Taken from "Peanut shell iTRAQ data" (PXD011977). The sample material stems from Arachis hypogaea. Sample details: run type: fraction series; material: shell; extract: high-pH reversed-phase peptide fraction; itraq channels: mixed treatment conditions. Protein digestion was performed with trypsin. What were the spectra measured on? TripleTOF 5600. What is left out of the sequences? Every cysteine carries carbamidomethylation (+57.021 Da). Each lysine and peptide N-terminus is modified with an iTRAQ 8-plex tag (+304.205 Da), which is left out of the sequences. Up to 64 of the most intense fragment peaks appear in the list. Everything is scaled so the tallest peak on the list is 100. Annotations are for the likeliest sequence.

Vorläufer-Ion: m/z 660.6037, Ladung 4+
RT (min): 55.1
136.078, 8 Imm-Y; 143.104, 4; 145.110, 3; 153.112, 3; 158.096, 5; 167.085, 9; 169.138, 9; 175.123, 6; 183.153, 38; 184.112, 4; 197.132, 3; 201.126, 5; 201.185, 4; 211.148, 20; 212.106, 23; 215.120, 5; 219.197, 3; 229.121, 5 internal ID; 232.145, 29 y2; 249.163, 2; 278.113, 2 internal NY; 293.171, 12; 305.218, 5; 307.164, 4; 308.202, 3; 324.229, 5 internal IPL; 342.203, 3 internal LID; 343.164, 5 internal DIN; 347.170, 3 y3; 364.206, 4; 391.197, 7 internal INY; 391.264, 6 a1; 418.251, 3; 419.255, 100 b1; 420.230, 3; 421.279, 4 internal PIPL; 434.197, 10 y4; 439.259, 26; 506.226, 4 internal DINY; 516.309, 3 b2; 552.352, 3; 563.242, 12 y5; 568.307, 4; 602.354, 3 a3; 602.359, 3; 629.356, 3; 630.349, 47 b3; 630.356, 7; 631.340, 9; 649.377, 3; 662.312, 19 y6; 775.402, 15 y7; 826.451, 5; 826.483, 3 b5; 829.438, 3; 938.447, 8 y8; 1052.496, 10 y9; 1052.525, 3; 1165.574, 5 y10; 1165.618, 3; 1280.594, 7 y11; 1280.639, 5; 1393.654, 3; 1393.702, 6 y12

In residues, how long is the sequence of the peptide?
A total of 21 residues.

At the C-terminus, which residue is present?
Arginine, i.e. R.

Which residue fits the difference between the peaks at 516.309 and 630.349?
Subtraction gives 114.040, which matches the residue mass of asparagine (N) (114.043).

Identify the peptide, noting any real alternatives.
NPNPVPIPLIDINYLVESDGR (confident, 99%)